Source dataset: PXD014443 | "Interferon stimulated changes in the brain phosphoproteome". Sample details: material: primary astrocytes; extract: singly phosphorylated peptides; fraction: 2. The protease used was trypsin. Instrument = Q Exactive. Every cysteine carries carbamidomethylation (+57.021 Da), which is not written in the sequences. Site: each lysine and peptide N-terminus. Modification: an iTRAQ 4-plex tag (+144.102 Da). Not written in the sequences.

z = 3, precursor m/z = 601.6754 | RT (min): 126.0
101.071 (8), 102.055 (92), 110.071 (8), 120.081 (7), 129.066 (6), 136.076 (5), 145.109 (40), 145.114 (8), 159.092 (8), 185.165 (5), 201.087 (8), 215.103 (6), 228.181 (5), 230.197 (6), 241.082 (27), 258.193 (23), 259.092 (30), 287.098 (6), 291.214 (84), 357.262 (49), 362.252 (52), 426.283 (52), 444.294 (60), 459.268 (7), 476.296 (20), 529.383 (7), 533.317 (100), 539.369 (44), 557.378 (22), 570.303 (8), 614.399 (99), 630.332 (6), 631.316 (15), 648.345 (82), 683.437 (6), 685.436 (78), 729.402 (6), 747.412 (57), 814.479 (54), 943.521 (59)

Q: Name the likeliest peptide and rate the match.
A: LVSIGAEEIVDGNAK
Match probability: 99%

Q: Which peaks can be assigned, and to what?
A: y1 at 291.214, y2 at 362.252, y3 at 476.296, y4 at 533.317, y5 at 648.345, y6 at 747.412, b1 at 258.193, b2 at 357.262, b3 at 444.294, b4 at 557.378, b5 at 614.399, b6 at 685.436, b7 at 814.479, b8 at 943.521, y3-NH3 at 459.268, y5-H2O at 630.332, y5-NH3 at 631.316, y6-H2O at 729.402, b3-H2O at 426.283, b4-H2O at 539.369, a1 at 230.197, a4 at 529.383, int GA-CO at 101.071, int GA at 129.066, int AE at 201.087, int VD at 215.103, int EE-H2O at 241.082, int EE at 259.092, int DGN at 287.098, immonium E at 102.055, intact tag at 145.109

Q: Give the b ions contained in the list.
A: b1, b2, b3, b4, b5, b6, b7 and b8.